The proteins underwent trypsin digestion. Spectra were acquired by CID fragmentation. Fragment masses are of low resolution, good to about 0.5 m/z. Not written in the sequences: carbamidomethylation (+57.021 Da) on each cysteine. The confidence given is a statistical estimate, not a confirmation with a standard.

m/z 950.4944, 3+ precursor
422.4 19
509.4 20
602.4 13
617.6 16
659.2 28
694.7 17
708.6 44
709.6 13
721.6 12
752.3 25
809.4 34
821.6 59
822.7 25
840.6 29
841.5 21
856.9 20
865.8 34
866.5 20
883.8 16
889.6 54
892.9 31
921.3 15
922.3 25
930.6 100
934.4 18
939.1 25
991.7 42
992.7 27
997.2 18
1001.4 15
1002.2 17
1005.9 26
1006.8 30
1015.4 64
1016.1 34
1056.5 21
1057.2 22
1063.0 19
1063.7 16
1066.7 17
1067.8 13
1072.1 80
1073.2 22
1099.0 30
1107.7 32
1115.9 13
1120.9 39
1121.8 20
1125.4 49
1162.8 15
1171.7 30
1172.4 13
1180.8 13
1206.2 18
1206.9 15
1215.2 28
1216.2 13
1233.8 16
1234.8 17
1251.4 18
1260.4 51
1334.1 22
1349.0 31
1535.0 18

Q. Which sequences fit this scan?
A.
1. SPFGGGVHTPELHADNLEGILAQSPGLK[Label:13C(6)15N(2)] (confidence 0.99)

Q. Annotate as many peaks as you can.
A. 422.4 is y(4); 509.4 is y(5); 602.4 is b(7); 617.6 is y(12)²⁺; 659.2 is b(13)²⁺; 694.7 is b(14)²⁺; 708.6 is y(7); 709.6 is y(7) isotope; 752.3 is b(15)²⁺; 821.6 is y(8); 822.7 is y(8) isotope; 840.6 is b(9); 865.8 is b(17)²⁺; 889.6 is y(26)³⁺; 892.9 is y(17)²⁺; 991.7 is y(10); 992.7 is y(10) isotope; 1005.9 is y(19)²⁺; 1015.4 is b(20)²⁺; 1056.5 is y(20)²⁺; 1066.7 is b(11); 1067.8 is b(11) isotope; 1115.9 is y(21)-H2O²⁺; 1120.9 is y(11); 1121.8 is y(11) isotope; 1233.8 is y(12)

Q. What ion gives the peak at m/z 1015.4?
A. The peak at m/z 1015.4 comes from b(20)²⁺, that is, the first 20 residues (SPFGGGVHTPELHADNLEGI), charge 2+.

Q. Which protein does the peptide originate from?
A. Pyruvate dehydrogenase E1 component subunit beta (pdhB, P0A0A3), residues 117 to 144 (not unique: other genes encoding it, 2).

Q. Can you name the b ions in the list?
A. b7, b9, b11, b13, b14, b15, b17 and b20.